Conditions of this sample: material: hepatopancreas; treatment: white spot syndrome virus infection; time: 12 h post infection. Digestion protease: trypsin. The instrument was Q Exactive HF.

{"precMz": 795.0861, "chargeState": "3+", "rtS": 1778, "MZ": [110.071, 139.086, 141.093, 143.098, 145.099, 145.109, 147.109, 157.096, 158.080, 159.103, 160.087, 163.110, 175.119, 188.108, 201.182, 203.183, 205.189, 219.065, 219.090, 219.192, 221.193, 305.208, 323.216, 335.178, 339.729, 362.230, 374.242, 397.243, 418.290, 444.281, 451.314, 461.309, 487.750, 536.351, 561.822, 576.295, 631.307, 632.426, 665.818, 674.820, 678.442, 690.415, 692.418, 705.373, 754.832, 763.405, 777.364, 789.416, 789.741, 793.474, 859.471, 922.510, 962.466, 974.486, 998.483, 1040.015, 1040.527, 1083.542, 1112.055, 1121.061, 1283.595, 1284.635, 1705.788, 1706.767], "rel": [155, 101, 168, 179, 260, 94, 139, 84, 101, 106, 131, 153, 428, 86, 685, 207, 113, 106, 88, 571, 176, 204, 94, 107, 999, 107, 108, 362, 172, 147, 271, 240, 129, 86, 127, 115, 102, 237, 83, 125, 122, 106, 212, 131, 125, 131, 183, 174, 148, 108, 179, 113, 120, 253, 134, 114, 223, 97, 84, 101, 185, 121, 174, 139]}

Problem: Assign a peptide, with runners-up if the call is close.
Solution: (+304.21)-RPWDDGTESLEN(+0.98)AK(+304.21)R, probability 0.99

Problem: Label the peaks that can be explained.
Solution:
175.119 → y1 +R
678.442 → y3 +AK(+304.21)
339.729 → y3++
793.474 → y4 +N(+0.98)
397.243 → y4++
922.510 → y5 +E
561.822 → y7++ +SL
705.373 → y10++ +GTE
461.309 → b1 +(+304.21)-R
859.471 → b4 +PWD
974.486 → b5 +D
487.750 → b5++
631.307 → b8++ +GTE
674.820 → b9++ +S
1705.788 → b12 +LEN(+0.98)
665.818 → b9-H2O++
789.416 → precursor-NH3+++
305.208 → whole tag

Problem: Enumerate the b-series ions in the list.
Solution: b1, b4, b5, b8, b9 and b12.

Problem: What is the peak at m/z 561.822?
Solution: The peak at m/z 561.822 belongs to y7++, i.e. the last 7 residues (SLENAKR), charge 2+.

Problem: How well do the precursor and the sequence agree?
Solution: The calculated m/z equals 795.0869; accordingly, the error equals -1.0 ppm.